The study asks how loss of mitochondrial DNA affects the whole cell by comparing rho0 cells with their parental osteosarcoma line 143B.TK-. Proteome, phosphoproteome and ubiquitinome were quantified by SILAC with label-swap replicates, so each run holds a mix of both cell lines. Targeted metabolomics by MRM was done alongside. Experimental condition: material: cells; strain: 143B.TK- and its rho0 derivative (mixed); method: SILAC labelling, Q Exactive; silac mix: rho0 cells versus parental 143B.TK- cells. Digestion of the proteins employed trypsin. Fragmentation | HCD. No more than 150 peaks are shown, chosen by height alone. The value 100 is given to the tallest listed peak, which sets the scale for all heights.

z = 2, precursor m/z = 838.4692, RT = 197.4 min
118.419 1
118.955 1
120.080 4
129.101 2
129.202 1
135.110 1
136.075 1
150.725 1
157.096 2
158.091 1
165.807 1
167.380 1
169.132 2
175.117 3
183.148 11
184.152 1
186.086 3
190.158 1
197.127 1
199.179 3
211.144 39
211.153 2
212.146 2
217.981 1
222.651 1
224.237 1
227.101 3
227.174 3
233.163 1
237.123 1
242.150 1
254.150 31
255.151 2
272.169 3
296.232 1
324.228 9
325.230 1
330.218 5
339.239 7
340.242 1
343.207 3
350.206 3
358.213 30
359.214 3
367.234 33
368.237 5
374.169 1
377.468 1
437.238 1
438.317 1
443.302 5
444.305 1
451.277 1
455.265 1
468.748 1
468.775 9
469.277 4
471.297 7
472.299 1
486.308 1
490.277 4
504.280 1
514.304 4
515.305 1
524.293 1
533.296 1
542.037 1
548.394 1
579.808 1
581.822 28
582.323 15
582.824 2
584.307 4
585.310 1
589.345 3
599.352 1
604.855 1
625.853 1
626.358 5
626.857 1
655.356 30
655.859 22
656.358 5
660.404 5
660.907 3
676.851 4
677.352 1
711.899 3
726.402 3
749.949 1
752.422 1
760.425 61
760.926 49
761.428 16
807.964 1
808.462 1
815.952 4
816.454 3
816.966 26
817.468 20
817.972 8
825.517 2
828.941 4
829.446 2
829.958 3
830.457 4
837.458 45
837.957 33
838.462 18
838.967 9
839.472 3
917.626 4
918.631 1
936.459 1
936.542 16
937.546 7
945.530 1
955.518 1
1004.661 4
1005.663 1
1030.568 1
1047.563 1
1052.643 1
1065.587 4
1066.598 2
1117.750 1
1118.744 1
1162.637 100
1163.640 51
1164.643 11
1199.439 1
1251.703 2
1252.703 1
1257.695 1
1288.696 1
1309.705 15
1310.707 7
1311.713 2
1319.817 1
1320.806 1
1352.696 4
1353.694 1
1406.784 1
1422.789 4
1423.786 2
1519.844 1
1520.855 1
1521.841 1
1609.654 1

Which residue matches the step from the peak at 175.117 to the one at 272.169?
Observed 97.052, residue mass 97.053, matched to proline (P).

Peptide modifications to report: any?
Yes. What should be reported: carbamylation on the N-terminus.

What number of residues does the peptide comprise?
Number of residues: 14.

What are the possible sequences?
(+43.01)-LPLFPEPLHVFAPR 99%

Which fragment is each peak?
| m/z | ion |
|---|---|
| 1162.637 | y(10)+ |
| 760.425 | y(13)++ |
| 1163.640 | y(10)+ M+1 |
| 760.926 | y(13)++ M+1 |
| 211.144 | internal PL |
| 367.234 | b(3)+ |
| 254.150 | b(2)+ |
| 655.356 | y(11)++ |
| 358.213 | internal PLF |
| 581.822 | y(10)++ |
| 655.859 | y(11)++ M+1 |
| 936.542 | y(8)+ |
| 761.428 | y(13)++ M+2 |
| 1309.705 | y(11)+ |
| 582.323 | y(10)++ M+1 |
| 183.148 | internal PL-CO |
| 1164.643 | y(10)+ M+2 |
| 468.775 | y(8)++ |
| 339.239 | a(3)+ |
| 1310.707 | y(11)+ M+1 |
| 937.546 | y(8)+ M+1 |
| 368.237 | b(3)+ M+1 |
| 656.358 | y(11)++ M+2 |
| 514.304 | b(4)+ |
| 120.080 | immonium F |
| 1065.587 | y(9)+ |
| 584.307 | internal PLFPE |
| 1422.789 | y(12)+ |
| 469.277 | y(8)++ M+1 |
| 490.277 | y(4)+ |
| 830.457 | precursor-NH3++ M+1 |
| 589.345 | y(5)+ |
| 829.958 | precursor-NH3++ |
| 343.207 | y(3)+ |
| 272.169 | y(2)+ |
| 726.402 | y(6)+ |
| 359.214 | internal PLF M+1 |
| 711.899 | y(12)++ |
| 227.101 | internal PE |
| 175.117 | y(1)+ |
| 1423.786 | y(12)+ M+1 |
| 255.151 | b(2)+ M+1 |
| 129.101 | a(1)+ |
| 157.096 | b(1)+ |
| 582.824 | y(10)++ M+2 |
| 1311.713 | y(11)+ M+2 |
| 212.146 | internal PL M+1 |
| 1066.598 | y(9)+ M+1 |
| 374.169 | internal FPE |
| 158.091 | y(1)-NH3+ |
| 515.305 | b(4)+ M+1 |
| 1519.844 | y(13)+ |
| 486.308 | a(4)+ |
| 533.296 | y(9)++ |
| 1520.855 | y(13)+ M+1 |
| 455.265 | internal PLFP |
| 340.242 | a(3)+ M+1 |
| 437.238 | internal PEPL |
| 524.293 | y(9)-H2O++ |
| 184.152 | internal PL-CO M+1 |
| 585.310 | internal PLFPE M+1 |

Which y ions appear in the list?
y1, y2, y3, y4, y5, y6, y8, y9, y10, y11, y12 and y13.

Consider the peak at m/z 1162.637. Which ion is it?
The peak at m/z 1162.637 is y(10)+: the last 10 residues (PEPLHVFAPR), charge 1+.

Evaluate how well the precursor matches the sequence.
Calculated m/z 838.4696 implies an error of -0.4 ppm.